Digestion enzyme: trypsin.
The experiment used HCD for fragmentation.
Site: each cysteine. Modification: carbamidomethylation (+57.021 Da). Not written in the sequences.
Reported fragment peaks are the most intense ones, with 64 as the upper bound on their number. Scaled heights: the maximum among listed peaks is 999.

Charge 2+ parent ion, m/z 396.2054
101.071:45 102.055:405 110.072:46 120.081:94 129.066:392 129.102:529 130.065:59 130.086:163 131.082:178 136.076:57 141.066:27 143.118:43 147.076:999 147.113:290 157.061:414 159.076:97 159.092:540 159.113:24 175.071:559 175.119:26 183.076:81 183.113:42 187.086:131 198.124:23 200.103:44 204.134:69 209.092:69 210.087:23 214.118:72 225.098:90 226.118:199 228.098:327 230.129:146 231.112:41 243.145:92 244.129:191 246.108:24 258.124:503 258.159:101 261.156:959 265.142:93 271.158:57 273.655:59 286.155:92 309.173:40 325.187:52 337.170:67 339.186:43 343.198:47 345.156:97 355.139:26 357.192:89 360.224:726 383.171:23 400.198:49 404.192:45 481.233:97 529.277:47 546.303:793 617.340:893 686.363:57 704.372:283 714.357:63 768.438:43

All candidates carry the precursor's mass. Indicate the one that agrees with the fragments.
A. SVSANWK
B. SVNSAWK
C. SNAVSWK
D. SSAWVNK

Option D: SSAWVNK.

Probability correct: 99%
Explained peaks: 129.10 = y1-H2O, 130.09 = y1-NH3, 131.08 = int. SA-CO, 141.07 = int. SA-H2O, 147.08 = a2, 147.11 = y1, 157.06 = b2-H2O, 159.08 = int. SA, 159.09 = imm W, 175.07 = b2, 214.12 = int. VN, 228.10 = b3-H2O, 230.13 = int. AW-CO, 243.15 = y2-H2O, 244.13 = y2-NH3, 246.11 = b3, 258.12 = int. AW, 258.16 = int. WV-CO, 261.16 = y2, 265.14 = y4-NH3++, 273.66 = y4++, 286.16 = int. WV, 309.17 = y5++, 343.20 = y3-NH3, 345.16 = int. SAW, 357.19 = int. AWV, 360.22 = y3, 400.20 = int. WVN, 529.28 = y4-NH3, 546.30 = y4, 617.34 = y5, 686.36 = y6-H2O, 704.37 = y6